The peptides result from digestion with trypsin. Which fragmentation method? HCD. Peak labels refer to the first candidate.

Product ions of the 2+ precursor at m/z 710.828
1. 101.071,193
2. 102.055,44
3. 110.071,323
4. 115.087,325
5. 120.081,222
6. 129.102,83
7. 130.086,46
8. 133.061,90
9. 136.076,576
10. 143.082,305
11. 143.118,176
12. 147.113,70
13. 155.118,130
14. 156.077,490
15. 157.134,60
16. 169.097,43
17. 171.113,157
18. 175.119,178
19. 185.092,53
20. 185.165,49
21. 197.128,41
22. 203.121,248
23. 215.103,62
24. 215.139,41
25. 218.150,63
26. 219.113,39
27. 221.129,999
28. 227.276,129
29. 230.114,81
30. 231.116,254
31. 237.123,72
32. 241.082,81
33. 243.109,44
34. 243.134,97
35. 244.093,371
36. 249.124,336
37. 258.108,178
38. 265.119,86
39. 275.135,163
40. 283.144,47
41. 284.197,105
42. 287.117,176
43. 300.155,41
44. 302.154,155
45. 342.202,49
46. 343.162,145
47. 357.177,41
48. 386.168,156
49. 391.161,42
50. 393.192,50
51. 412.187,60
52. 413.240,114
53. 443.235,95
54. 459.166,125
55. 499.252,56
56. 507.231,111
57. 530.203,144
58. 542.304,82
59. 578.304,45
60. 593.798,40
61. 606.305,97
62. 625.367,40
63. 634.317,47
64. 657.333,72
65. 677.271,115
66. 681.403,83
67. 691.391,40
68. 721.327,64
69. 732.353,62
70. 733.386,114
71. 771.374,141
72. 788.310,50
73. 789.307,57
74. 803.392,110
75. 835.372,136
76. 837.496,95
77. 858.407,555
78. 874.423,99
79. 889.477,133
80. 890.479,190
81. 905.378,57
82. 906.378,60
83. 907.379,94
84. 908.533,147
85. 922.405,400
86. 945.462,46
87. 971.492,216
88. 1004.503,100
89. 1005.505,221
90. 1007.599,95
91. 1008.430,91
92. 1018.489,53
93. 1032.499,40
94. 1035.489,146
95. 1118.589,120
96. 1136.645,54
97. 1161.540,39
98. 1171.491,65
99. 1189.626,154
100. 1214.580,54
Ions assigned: 101.071 -> imm Q, 115.087 -> a1, 143.082 -> b1, 175.119 -> y1, 230.114 -> a2, 258.108 -> b2, 386.168 -> b3, 393.192 -> y3, 443.235 -> y4-CH4SO, 499.252 -> b4, 507.231 -> y4, 542.304 -> y5-CH4SO, 606.305 -> y5, 657.333 -> y6-CH4SO, 721.327 -> y6, 771.374 -> y7-CH4SO, 835.372 -> y7, 858.407 -> y8-CH4SO, 905.378 -> y8-NH3, 906.378 -> y8-NH3 M+1, 922.405 -> y8, 971.492 -> y9-CH4SO, 1035.489 -> y9, 1214.580 -> y11-CH4SO
Interpretation: [+43.0058]-VDQLSNDVNAM[+15.9949]R - 0.85
Bond coverage: 10 of 11
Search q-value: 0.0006
Precursor neutral mass: 1419.641 Da